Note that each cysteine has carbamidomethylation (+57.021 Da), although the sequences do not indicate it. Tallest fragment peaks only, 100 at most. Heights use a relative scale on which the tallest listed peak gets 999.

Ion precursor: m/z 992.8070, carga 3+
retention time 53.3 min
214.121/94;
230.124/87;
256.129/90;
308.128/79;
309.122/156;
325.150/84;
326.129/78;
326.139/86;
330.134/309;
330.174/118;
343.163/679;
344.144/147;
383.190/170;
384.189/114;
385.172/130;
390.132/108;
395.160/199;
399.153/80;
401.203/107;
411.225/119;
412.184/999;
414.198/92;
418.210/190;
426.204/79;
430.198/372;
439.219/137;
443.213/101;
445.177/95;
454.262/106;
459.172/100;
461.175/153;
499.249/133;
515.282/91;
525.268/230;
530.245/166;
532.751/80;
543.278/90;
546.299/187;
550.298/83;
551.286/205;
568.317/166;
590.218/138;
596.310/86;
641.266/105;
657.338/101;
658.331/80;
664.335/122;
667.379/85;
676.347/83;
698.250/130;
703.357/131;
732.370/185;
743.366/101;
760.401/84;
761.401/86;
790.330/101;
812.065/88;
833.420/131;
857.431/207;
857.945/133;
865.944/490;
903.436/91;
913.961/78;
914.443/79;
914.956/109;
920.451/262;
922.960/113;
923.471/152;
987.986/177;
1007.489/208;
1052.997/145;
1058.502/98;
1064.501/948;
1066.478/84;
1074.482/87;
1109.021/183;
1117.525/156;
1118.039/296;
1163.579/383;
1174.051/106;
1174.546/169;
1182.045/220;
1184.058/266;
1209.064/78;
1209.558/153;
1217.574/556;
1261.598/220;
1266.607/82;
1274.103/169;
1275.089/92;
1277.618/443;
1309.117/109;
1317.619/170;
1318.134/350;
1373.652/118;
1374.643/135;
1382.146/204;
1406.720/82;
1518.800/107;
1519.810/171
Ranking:
1) NVESIAEQ(deam)MENPDLKNVGSSTGEKNER - possible, 60%
2) NVESIAEQMEN(deam)PDLKNVGSSTGEKNER - possible, 40%
Protein match: NAD-dependent protein deacetylase sirtuin-1 (SIRT1, Q96EB6)
Protein's organism: Homo sapiens
Neutral mass: 2975.399 Da
Peak assignments for the leading candidate: 418.21 y3; 546.30 y4; 732.37 y6; 833.42 y7; 920.45 y8; 1007.49 y9; 1064.50 y10; 532.75 y10^2; 1163.58 y11; 1277.62 y12; 703.36 y13^2; 1518.80 y14; 865.94 y16^2; 922.96 y17^2; 1053.00 y19^2; 1117.53 y20^2; 1182.05 y21^2; 1217.57 y22^2; 1274.10 y23^2; 1317.62 y24^2; 1382.15 y25^2; 214.12 b2; 343.16 b3; 430.20 b4; 543.28 b5; 743.37 b7; 657.34 y5-H2O; 658.33 y5-NH3; 903.44 y8-NH3; 857.43 y16-NH3^2; 913.96 y17-H2O^2; 914.44 y17-NH3^2; 1109.02 y20-NH3^2; 1209.06 y22-NH3^2; 1309.12 y24-NH3^2; 1373.65 y25-NH3^2; 325.15 b3-H2O; 326.14 b3-NH3; 412.18 b4-H2O; 525.27 b5-H2O; 596.31 b6-H2O; 515.28 a5; 330.13 internal AEQ(deam); 390.13 internal EQ(deam)M; 401.20 internal ESIA; 443.21 internal IAEQ(deam); 461.18 internal AEQ(deam)M; 568.32 internal PDLKN; 667.38 internal PDLKNV; 1209.56 y22-NH3^2+i; 1519.81 y14+i

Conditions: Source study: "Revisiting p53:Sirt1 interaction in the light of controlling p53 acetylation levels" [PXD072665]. The sample was obtained from Homo sapiens. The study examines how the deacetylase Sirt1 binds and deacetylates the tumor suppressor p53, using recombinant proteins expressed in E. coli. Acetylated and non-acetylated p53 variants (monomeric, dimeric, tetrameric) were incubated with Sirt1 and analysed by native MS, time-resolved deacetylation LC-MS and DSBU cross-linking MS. Sample details: material: recombinant Sirt1; treatment: DSBU cross-linking; extract: AspN and trypsin digest. Protease for the digest: trypsin.